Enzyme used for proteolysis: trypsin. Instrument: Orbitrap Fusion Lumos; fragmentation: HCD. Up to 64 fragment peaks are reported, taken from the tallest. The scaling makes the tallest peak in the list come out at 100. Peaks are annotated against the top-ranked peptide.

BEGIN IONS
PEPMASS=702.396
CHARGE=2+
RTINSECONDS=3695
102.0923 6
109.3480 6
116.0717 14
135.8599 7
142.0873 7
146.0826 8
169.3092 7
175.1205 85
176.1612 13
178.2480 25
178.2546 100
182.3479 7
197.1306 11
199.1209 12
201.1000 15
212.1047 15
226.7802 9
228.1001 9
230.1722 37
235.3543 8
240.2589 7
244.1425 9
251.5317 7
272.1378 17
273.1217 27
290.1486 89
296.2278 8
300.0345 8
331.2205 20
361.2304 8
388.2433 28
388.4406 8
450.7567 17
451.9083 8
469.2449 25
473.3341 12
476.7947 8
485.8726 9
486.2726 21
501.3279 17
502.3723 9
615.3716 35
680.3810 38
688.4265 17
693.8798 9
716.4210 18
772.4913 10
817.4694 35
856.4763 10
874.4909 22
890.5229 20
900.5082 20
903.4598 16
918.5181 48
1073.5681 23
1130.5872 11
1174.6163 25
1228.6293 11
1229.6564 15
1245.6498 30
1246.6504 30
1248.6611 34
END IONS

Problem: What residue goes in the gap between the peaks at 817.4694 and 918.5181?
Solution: Taking the difference yields 101.0487, in agreement with threonine (T), residue mass 101.0477.

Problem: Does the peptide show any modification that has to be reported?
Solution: Yes, the peptide has a TMT 6/10/11-plex tag on the N-terminus and deamidation on N10.

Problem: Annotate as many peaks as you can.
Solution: 175.1205 -> y1, 197.1306 -> internal PV, 230.1722 -> cleaved tag, 272.1378 -> y2-H2O, 273.1217 -> y2-NH3, 290.1486 -> y2, 331.2205 -> b1, 388.2433 -> b2, 469.2449 -> y4-NH3, 473.3341 -> a3, 486.2726 -> y4, 501.3279 -> b3, 615.3716 -> b4, 688.4265 -> a5, 693.8798 -> precursor-NH3++, 716.4210 -> b5, 817.4694 -> b6, 890.5229 -> a7, 900.5082 -> b7-H2O, 903.4598 -> y8, 918.5181 -> b7, 1073.5681 -> y10

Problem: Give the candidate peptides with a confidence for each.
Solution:
- (tmt)-TGLNTTTPVN(deam)R 99%

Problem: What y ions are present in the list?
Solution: y1, y2, y4, y8 and y10.